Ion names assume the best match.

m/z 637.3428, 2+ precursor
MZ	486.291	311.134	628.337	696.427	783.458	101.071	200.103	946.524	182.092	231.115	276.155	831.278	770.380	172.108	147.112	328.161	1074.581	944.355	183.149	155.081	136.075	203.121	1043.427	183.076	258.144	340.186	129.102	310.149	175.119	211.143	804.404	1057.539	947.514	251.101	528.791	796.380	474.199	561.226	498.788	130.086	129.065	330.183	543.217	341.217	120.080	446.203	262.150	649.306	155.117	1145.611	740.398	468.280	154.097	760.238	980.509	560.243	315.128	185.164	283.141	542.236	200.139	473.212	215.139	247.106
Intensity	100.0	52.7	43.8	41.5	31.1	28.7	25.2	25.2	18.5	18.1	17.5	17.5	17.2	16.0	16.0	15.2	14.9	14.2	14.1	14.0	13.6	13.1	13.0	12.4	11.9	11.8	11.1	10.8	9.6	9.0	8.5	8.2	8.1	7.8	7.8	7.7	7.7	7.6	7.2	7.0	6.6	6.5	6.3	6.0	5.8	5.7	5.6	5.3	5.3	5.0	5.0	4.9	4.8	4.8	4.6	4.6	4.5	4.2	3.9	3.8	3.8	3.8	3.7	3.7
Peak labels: 101.071 = a1, 129.102 = y1-H2O, 130.086 = y1-NH3, 136.075 = imm(Y), 147.112 = y1, 172.108 = a2, 182.092 = b2-H2O, 183.076 = b2-NH3, 183.149 = internal PI-CO, 200.103 = b2, 211.143 = internal PI, 251.101 = internal YS, 258.144 = y2-H2O, 276.155 = y2, 310.149 = b3-H2O, 311.134 = b3-NH3, 328.161 = b3, 340.186 = internal PIE, 468.280 = y4-H2O, 473.212 = b4-H2O, 474.199 = b4-NH3, 486.291 = y4, 528.791 = y9-H2O++, 560.243 = b5-H2O, 561.226 = b5-NH3, 628.337 = parent-H2O++, 696.427 = y6, 770.380 = b7-H2O, 783.458 = y7, 946.524 = y8, 980.509 = b9-H2O, 1074.581 = y9, 1145.611 = y10
Proposed sequence: QAQYSPIPIEK [near certain, 99%]
Formula: C58H92N14O18 | Precursor error: -0.3 ppm | Intensity explained: 73% | Cleavages seen: 8 of 10 | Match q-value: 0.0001 | Protein: ATP synthase subunit alpha, mitochondrial (ATPA, P26854) | Position in protein: 432-442 | Organism: Marchantia polymorpha | Precursor neutral mass: 1272.671 Da | Residues the ladder does not order: P6-I7, P8-I9

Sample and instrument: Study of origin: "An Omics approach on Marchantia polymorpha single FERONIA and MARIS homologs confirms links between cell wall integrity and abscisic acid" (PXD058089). Taxonomy: Marchantia polymorpha. Conditions of this sample: run type: fraction series; material: thallus with rhizoids; pooled conditions: Tak-1, Tak-2, Mpfer-1, Mpmri-1; extract: strong cation exchange fractionation; fraction: SCX fraction 6. Digest: trypsin. Mass spectrometer Q Exactive Plus, fragmentation HCD.